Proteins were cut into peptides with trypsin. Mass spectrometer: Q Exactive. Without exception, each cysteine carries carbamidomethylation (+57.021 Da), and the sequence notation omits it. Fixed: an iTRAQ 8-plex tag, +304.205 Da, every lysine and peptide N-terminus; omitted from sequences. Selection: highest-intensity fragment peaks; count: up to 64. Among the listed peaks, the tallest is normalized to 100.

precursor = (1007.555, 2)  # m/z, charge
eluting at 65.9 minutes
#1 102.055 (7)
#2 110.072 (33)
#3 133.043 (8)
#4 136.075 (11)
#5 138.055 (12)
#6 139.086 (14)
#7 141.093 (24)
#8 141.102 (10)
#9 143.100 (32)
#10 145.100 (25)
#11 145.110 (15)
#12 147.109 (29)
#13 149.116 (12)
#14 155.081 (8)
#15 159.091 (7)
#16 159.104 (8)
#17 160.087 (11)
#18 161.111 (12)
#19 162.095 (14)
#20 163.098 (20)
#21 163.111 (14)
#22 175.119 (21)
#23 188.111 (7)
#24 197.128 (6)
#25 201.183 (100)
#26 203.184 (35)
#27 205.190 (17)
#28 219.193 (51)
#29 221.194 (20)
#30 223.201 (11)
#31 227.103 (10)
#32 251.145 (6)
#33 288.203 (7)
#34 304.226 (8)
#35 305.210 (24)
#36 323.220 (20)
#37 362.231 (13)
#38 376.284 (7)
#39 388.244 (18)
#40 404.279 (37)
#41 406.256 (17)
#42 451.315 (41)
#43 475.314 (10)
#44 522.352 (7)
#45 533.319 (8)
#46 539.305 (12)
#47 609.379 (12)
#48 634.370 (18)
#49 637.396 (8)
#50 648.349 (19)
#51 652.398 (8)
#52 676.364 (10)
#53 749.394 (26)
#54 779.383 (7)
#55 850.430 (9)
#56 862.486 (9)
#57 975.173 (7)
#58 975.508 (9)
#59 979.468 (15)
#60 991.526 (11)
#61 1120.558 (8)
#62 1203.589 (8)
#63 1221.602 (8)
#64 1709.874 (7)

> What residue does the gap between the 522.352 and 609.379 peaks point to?
Observed difference: 87.027. Matching residue: serine (S). Residue mass: 87.032.

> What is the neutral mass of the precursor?
The neutral mass is 2013.095 Da, from (m/z − 1.00728) × 2.

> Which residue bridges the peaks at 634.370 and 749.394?
Delta = 115.024; match: aspartate (D) (residue mass 115.027).

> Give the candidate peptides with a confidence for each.
TIDDLEETLASAK
How sure: near certain, 99%

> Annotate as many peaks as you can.
451.32  y1 +K
522.35  y2 +A
609.38  y3 +S
406.26  b1 +T
634.37  b3 +ID
749.39  b4 +D
862.49  b5 +L
991.53  b6 +E
1120.56  b7 +E
1221.60  b8 +T
1203.59  b8-H2O
102.06  Imm-E
305.21  tag ion

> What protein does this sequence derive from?
Isoform 2 of Tropomyosin beta chain (TPM2, P07951-2), residues 252 to 264; number of other genes with the same peptide: 1.

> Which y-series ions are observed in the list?
y1, y2 and y3.